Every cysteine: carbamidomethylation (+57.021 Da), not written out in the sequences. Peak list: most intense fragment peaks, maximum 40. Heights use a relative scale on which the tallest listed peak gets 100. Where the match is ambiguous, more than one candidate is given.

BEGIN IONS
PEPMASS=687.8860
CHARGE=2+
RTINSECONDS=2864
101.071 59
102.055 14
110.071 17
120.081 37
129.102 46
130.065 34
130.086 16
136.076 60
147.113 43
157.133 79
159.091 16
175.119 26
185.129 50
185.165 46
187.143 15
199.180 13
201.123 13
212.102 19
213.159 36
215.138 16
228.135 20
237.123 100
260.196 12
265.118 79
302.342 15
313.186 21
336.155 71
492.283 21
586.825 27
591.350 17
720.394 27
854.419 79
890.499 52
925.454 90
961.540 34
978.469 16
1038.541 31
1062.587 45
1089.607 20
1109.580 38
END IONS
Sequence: ALQATGLEVTMIK, probability 0.98
Mods: none; Chemical formula: C60H107N15O19S; Monoisotopic mass: 1373.7588 Da; Error: -1.0 ppm; Bonds covered: 8 of 12; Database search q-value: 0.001
Annotation: 147.113 -> y1; 260.196 -> y2; 492.283 -> y4; 591.350 -> y5; 720.394 -> y6; 890.499 -> y8; 1062.587 -> y10; 185.129 -> b2; 313.186 -> b3; 129.102 -> y1-18; 130.086 -> y1-17; 586.825 -> y11-18^2; 157.133 -> a2; 101.071 -> Imm-Q; 102.055 -> Imm-E

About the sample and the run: Digest: trypsin.